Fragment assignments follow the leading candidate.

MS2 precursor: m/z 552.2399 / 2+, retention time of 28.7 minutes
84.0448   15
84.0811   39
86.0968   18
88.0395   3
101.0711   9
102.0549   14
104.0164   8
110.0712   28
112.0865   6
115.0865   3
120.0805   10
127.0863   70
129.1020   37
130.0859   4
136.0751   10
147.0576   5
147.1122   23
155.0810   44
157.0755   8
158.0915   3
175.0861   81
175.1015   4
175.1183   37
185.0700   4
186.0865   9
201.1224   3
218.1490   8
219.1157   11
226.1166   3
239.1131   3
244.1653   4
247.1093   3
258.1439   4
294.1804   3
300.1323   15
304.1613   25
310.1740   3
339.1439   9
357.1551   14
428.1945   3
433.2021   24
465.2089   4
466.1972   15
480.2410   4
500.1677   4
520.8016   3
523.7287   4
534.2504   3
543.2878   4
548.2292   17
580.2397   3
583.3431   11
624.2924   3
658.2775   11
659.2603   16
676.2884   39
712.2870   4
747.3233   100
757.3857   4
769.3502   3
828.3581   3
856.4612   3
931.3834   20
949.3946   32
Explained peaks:
175.1183	y1
304.1613	y2
433.2021	y3
548.2292	y4
676.2884	y5
747.3233	y6
949.3946	y7
523.7287	y8++
155.0810	b2
357.1551	b3
428.1945	b4
158.0915	y1-NH3
658.2775	y5-H2O
659.2603	y5-NH3
931.3834	y7-H2O
466.1972	y7-H2O++
339.1439	b3-H2O
127.0863	a2
300.1323	int(PW[Oxidation])
84.0448	E-H2O immonium
88.0395	D immonium
101.0711	Q immonium
102.0549	E immonium
112.0865	R-NH3 immonium
Leading candidate: GPW[Oxidation]AQDEER (90%)
Calculated monoisotopic mass: 1102.4680 Da | Error: -2.4 ppm | Explained intensity: 58% | Protein: Ladinin-1 (Lad1, P57016) | Position in protein: 150-158 | Measured neutral mass: 1102.465 Da | Residues whose order the peaks leave open: none

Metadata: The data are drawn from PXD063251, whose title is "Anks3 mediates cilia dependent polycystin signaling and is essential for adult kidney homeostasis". Taxon: Mus musculus. Experimental condition: strain: Pkd1 flox/flox; Pax8rtTA; TetOCre; material: primary kidney cell culture; extract: anti-Anks3 immunoprecipitate, 75 kDa gel band. Protein cleavage by trypsin. The instrument in this experiment was Q Exactive Plus.